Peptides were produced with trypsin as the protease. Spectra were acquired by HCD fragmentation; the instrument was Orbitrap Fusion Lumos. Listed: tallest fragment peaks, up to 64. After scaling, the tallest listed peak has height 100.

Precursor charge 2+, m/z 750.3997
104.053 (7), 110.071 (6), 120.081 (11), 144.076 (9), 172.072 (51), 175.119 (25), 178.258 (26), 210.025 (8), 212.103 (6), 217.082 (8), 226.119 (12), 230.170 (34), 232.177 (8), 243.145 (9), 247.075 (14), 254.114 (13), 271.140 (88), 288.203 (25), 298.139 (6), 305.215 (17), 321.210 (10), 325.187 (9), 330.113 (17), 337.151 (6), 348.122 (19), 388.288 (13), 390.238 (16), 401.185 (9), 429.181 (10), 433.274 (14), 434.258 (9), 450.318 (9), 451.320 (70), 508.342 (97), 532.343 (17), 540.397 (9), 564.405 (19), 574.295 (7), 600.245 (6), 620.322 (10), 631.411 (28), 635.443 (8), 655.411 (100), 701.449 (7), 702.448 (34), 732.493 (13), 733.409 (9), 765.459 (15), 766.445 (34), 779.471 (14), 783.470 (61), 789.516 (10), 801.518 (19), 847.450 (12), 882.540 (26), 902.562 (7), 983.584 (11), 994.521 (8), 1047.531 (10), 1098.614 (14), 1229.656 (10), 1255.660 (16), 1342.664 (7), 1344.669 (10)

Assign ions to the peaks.
- y1 +K[TMTpro], 451.320
- y2 +G, 508.342
- y3 +F, 655.411
- y4 +Q, 783.470
- y5 +V, 882.540
- y6 +T, 983.584
- y7 +D, 1098.614
- y8 +M, 1229.656
- b2 +NG, 172.072
- b3 +V, 271.140
- y4-H2O, 765.459
- y4-NH3, 766.445
- b3-NH3, 254.114
- b6-H2O, 600.245
- a2, 144.076
- a3, 243.145
- internal DT, 217.082
- internal MD, 247.075
- internal MDT-H2O, 330.113
- internal MDT, 348.122
- imm(M), 104.053
- imm(F), 120.081
- tag ion, 305.215

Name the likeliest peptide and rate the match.
NGVMDTVQFGK[TMTpro] (prob. 99%)

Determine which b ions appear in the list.
b2 and b3.

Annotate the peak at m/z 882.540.
The peak at m/z 882.540 is the ion y5, which here means the last 5 residues (VQFGK), charge 1+.

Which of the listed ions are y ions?
y1, y2, y3, y4, y5, y6, y7 and y8.

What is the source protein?
MICOS complex subunit Mic27 (Apool, Q78IK4), residues 88 to 98.